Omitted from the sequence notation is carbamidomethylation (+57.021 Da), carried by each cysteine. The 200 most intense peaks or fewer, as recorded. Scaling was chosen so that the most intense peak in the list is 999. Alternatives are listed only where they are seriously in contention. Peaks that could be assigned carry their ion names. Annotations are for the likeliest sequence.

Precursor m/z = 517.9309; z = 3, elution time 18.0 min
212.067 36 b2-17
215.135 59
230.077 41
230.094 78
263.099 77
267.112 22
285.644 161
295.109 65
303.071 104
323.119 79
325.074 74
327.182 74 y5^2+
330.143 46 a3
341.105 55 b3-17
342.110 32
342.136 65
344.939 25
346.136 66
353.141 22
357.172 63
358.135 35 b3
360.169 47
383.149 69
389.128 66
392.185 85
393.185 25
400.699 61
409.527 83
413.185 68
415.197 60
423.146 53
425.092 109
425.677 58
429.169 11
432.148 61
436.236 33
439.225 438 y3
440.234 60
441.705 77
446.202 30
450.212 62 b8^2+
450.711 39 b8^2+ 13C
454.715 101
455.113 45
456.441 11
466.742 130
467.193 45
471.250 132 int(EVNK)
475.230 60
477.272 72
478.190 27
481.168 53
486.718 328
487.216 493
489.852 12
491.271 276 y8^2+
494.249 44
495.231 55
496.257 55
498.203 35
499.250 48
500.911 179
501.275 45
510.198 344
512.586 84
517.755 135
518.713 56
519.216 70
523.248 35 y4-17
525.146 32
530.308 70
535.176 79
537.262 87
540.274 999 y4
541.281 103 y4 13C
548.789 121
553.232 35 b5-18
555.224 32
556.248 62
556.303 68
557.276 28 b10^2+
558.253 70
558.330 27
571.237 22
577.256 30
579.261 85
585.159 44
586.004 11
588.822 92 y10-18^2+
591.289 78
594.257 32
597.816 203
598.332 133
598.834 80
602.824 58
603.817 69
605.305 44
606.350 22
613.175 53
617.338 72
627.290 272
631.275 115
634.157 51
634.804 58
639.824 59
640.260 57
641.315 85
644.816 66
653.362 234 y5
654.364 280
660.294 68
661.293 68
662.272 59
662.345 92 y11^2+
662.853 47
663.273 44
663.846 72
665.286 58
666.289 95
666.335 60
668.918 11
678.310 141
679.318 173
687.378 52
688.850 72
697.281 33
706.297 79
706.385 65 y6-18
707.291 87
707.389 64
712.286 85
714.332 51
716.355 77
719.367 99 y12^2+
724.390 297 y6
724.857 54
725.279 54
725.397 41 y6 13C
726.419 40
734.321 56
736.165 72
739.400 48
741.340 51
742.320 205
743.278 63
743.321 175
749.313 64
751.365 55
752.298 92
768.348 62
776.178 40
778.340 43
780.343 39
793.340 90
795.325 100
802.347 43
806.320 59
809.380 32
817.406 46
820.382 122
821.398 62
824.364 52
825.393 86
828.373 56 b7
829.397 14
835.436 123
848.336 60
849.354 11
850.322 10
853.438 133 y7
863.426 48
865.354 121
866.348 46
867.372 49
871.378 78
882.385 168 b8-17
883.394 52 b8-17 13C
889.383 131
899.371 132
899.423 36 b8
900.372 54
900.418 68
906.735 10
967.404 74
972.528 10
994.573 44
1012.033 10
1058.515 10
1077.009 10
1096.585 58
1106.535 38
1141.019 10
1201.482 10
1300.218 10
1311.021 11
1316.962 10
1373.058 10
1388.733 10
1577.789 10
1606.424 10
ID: NNEVNKQ[Deamidated]ALTYTR [95%]
Molecular formula: C65H106N20O24 | Error: +1.3 ppm | Protein match: Tapemeasure protein (22, Q9B099) | Location: 810-822 | Species: Mycobacterium phage | Measured neutral mass: 1550.771 Da

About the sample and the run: Taxonomy: Mycobacterium phage Bxb1. Recorded for this sample: material: purified phage particles; extract: SDS lysate, S-trap tryptic digest. The proteins had been digested by trypsin. The spectra were recorded on timsTOF Pro 2.